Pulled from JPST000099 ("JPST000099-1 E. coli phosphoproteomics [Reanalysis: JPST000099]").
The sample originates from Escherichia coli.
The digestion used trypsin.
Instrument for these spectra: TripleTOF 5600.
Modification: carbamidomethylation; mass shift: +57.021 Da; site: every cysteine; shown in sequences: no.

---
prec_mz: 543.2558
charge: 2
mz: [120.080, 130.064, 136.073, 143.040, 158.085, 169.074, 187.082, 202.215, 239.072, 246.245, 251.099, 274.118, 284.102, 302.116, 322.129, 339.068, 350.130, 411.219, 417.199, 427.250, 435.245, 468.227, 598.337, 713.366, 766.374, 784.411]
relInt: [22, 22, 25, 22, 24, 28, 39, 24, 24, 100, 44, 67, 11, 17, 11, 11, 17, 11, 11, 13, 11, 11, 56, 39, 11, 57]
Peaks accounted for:
274.118,a2
784.411,y6
598.337,y4
713.366,y5
136.073,Imm-Y
120.080,Imm-F
302.116,b2
284.102,b2-H2O
766.374,y6-H2O
Best hit: DWADYLFR
Estimated confidence: fairly high
Modified residues: none | Theoretical neutral mass: 1084.4978 Da | Explained intensity: 42% | Cleavages seen: 3 of 7 | Neutral mass: 1084.497 Da | Stretches of unproven order: D1-W2, Y5-R8